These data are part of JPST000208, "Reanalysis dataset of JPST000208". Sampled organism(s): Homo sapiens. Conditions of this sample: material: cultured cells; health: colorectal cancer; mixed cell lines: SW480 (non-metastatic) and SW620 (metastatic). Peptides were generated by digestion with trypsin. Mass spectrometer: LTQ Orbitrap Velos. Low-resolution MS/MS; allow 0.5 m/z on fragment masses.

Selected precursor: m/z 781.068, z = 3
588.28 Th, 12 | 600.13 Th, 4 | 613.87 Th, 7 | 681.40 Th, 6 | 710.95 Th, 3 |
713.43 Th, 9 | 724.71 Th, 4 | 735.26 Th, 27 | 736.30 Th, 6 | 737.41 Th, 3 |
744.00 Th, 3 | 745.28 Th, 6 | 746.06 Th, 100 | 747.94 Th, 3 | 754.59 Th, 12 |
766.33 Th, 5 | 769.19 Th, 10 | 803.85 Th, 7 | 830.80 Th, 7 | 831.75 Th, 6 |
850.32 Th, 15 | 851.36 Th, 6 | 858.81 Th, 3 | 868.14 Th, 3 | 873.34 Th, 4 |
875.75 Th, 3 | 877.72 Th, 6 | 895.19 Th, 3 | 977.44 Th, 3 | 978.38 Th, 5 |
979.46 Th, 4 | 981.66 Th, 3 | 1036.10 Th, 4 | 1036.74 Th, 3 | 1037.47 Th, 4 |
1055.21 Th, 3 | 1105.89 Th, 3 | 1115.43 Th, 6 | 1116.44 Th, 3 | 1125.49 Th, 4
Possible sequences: {"LRTAGTIC(cam)LETFKDFPQMGR": 0.99}
Calculated monoisotopic mass: 2340.1719 Da
Share of listed intensity explained: 65%
Precursor neutral mass: 2340.182 Da
Order taken from the database: L1-I7, L9-E10, P16-R20
Ions assigned:
  588.28 y(5)
  735.26 y(6)
  850.32 y(7)
  978.38 y(8)
  1125.49 y(9)
  613.87 y(10)²⁺
  713.43 b(7)
  873.34 b(8)
  1115.43 b(10)
  746.06 b(13)²⁺
  803.85 b(14)²⁺
  736.30 y(6) 13C
  851.36 y(7) 13C
  979.46 y(8) 13C
  1116.44 b(10) 13C